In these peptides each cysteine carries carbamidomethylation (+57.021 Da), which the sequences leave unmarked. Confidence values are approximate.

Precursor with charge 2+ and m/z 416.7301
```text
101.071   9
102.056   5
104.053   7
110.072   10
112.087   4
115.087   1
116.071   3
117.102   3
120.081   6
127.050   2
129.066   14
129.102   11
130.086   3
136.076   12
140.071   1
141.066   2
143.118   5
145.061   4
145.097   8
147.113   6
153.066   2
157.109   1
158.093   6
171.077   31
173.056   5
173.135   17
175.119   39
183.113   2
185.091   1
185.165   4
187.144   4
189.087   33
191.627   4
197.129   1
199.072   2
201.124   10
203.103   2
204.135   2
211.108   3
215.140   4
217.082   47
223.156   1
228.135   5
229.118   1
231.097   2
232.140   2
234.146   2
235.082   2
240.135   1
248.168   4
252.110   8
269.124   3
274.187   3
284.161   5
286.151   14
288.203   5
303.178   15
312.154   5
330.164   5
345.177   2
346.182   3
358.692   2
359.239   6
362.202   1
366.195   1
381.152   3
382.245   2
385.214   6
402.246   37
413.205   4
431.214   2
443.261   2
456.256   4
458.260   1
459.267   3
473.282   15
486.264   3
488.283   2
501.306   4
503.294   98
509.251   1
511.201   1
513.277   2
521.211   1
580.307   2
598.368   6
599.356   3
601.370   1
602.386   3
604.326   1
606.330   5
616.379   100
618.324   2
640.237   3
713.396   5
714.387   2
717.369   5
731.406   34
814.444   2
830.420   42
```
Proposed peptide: TDLTVQR
Confidence in the match: 99%
Modifications: none
Precursor mass error: +0.7 ppm
Backbone bonds with an ion: 6 of 6
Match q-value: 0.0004
Source protein: Clathrin heavy chain (Tb10.70.0830, Q38B01)
Residues: 244-250
Organism: Trypanosoma brucei
Measured neutral mass: 831.446 Da
Peak identities: [(175.119, "y1+"), (303.178, "y2+"), (402.246, "y3+"), (503.294, "y4+"), (616.379, "y5+"), (731.406, "y6+"), (217.082, "b2+"), (330.164, "b3+"), (431.214, "b4+"), (157.109, "y1-H2O+"), (158.093, "y1-NH3+"), (286.151, "y2-NH3+"), (486.264, "y4-NH3+"), (598.368, "y5-H2O+"), (599.356, "y5-NH3+"), (713.396, "y6-H2O+"), (199.072, "b2-H2O+"), (312.154, "b3-H2O+"), (413.205, "b4-H2O+"), (189.087, "a2+"), (183.113, "int(TV-H2O)"), (187.144, "int(LT-CO)"), (197.129, "int(LT-H2O)"), (201.124, "int(TV)"), (215.140, "int(LT)"), (228.135, "int(VQ)"), (229.118, "int(DL)"), (101.071, "imm. Q"), (112.087, "imm. R-NH3")]

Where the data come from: In terms of species, the sample is from Trypanosoma brucei. Sample conditions: material: cells; time: bloodstream form. Protein cleavage by trypsin. Instrument for these spectra: Q Exactive. The software merged each recognised isotope cluster into one peak at charge 1.